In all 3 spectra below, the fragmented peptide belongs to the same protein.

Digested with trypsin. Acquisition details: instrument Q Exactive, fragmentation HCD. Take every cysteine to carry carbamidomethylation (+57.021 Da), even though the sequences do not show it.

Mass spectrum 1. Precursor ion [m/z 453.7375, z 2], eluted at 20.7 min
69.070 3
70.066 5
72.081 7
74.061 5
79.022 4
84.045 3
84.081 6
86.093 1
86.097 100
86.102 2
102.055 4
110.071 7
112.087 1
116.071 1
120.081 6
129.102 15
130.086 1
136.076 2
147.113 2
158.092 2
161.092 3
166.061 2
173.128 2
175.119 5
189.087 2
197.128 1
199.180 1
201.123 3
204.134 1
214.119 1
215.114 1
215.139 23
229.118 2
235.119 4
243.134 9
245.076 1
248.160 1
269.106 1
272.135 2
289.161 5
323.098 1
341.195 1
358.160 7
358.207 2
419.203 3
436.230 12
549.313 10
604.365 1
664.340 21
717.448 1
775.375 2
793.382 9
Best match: IEDIFGGR (0.99)
Ions assigned: immonium L/I at 86.097, a2 at 215.139, y6 at 664.340, y4 at 436.230, y5 at 549.313, b2 at 243.134, y7 at 793.382, b3 at 358.160, immonium F at 120.081, y1 at 175.119, y3 at 289.161, immonium E at 102.055, int. DI-CO at 201.123, immonium E-H2O at 84.045, y4-NH3 at 419.203, y1-NH3 at 158.092, y3-NH3 at 272.135, int. DI at 229.118, y7-H2O at 775.375, int. ED at 245.076, immonium R-NH3 at 112.087, y2-NH3 at 215.114

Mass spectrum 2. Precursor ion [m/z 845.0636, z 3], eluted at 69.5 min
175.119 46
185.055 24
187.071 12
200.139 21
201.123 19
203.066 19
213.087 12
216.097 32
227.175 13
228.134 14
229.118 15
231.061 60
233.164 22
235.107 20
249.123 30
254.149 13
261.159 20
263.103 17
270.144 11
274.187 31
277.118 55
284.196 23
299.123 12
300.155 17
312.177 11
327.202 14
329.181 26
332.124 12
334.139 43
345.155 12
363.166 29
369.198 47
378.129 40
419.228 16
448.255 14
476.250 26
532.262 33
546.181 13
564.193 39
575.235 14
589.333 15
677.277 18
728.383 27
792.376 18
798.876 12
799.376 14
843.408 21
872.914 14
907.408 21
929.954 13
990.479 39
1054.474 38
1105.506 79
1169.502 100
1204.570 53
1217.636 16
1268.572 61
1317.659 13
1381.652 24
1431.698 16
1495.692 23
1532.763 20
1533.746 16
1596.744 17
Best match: DDFEGILFTNLVDFDM[Oxidation]LYGHR (0.99)
Ions assigned: y9 at 1169.502, y9-CH4SO at 1105.506, y10 at 1268.572, b2 at 231.061, y10-CH4SO at 1204.570, y3 at 369.198, y1 at 175.119, int. FEG at 334.139, b3 at 378.129, y8-CH4SO at 990.479, b5 at 564.193, y8 at 1054.474, y4 at 532.262, int. FTN at 363.166, y6-CH4SO at 728.383, int. LFTN at 476.250, int. TNL at 329.181, y11 at 1381.652, int. GIL at 284.196, y12 at 1495.692, y7-CH4SO at 843.408, y7 at 907.408, a2 at 203.066, b6 at 677.277, y6 at 792.376, y13 at 1596.744, int. EGI at 300.155, y12-CH4SO at 1431.698, y13++ 13C at 799.376, int. NLV at 327.202, b5-H2O at 546.181, y11-CH4SO at 1317.659, int. FTN-H2O at 345.155, y13++ at 798.876, y2 at 312.177

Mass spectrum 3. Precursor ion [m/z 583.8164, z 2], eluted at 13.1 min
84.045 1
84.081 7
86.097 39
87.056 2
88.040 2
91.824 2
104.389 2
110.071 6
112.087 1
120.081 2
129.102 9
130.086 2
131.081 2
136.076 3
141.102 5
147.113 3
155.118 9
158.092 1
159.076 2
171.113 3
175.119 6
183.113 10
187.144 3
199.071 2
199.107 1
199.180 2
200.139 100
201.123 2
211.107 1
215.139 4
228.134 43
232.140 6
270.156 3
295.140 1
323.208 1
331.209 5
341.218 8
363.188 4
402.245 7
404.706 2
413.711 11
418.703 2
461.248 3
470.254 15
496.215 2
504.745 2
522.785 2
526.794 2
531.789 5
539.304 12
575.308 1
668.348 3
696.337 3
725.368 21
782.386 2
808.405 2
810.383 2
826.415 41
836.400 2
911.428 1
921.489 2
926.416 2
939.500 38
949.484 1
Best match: NILTGEHAVGR (0.99)
Ions assigned: a2 at 200.139, b2 at 228.134, y8 at 826.415, immonium L/I at 86.097, y9 at 939.500, y7 at 725.368, y9++ at 470.254, y5 at 539.304, y8++ at 413.711, b3 at 341.218, y4 at 402.245, immonium H at 110.071, y1 at 175.119, y2 at 232.140, y3 at 331.209, int. LT at 215.139, y7++ at 363.188, y9-H2O++ at 461.248, int. LT-CO at 187.144, y5++ at 270.156, y6 at 668.348, int. AV at 171.113, a1 at 87.056, y9-H2O at 921.489, int. TG-CO at 131.081, y8-H2O at 808.405, int. TG at 159.076, y10++ at 526.794, y8-H2O++ at 404.706, y1-NH3 at 158.092, b3-H2O at 323.208, immonium R-NH3 at 112.087, p-NH3++ at 575.308, b2-NH3 at 211.107, immonium E-H2O at 84.045

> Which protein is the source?
Phosphopentomutase (deoB, A3DD83, Acetivibrio thermocellus).

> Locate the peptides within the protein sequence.
NILTGEHAVGR (179-189), IEDIFGGR (237-244), DDFEGILFTNLVDFDMLYGHR (268-288).

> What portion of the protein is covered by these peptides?
40/388 residues (10%).